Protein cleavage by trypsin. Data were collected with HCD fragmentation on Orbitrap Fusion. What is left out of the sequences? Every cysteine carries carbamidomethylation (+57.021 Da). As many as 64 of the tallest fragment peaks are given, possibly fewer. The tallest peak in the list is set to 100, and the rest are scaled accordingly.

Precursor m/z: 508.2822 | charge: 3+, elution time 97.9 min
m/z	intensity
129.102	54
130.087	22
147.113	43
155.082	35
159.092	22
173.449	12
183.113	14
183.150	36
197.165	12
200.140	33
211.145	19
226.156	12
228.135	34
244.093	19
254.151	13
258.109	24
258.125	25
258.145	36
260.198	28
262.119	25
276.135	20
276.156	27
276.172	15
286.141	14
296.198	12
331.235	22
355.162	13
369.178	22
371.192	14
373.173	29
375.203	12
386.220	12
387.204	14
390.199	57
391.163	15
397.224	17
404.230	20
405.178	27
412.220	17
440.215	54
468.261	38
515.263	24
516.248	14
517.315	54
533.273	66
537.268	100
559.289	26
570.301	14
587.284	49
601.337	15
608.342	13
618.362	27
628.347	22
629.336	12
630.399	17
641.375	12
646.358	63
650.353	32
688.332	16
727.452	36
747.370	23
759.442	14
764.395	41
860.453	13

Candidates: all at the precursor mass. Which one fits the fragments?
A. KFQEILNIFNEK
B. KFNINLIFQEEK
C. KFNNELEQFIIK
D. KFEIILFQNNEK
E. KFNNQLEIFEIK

Choice A (KFQEILNIFNEK). How many b and y ions match? 11 for A, 3 for B, 3 for C, 4 for D and 3 for E.

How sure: 0.99
Fragment annotation:
y1	147.11
y2	276.16
y3	390.20
y4	537.27
y5	650.35
y6	764.40
b2	276.17
b3	404.23
b4	533.27
b5	646.36
b6	759.44
y1-H2O	129.10
y1-NH3	130.09
y2-H2O	258.15
y3-NH3	373.17
y6-NH3	747.37
y7-NH3	860.45
b3-H2O	386.22
b3-NH3	387.20
b4-H2O	515.26
b4-NH3	516.25
b5-H2O	628.35
b5-NH3	629.34
a5	618.36
LN-CO internal	200.14
LN internal	228.14
NE internal	244.09
QE internal	258.11
FN internal	262.12
FQ internal	276.14
QEI internal	371.19
NIF internal	375.20
FNE internal	391.16
FQE internal	405.18